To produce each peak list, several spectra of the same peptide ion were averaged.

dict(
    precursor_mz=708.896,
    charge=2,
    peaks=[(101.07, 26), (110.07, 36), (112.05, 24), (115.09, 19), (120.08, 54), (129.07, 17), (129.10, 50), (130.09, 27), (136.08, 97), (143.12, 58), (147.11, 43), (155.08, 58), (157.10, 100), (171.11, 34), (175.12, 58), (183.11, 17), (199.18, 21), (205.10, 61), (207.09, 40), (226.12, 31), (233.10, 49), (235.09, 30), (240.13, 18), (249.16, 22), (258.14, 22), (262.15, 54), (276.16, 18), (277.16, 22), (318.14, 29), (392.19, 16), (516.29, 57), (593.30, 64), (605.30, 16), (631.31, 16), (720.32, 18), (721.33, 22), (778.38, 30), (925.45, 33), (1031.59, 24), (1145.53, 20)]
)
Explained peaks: 147.11 [y1]; 1031.59 [y9]; 516.29 [y9^2]; 171.11 [b2]; 129.10 [y1-H2O]; 130.09 [y1-NH3]; 593.30 [b6-H2O]; 143.12 [a2]; 101.07 [immonium Q]; 120.08 [immonium F]
Plausible peptides:
1. AVTNPQNTLFAIK: 90%
Matched intensity: 30%
Backbone bonds with an ion: 3 of 12
Protein match: Chaperone protein DnaK (dnaK, P0A6Y8)
Protein's organism: Escherichia coli
Residues the ladder does not order: A1-V2, T3-N4, P5-I12

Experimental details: Organism: Escherichia coli. Ions fragmented via HCD.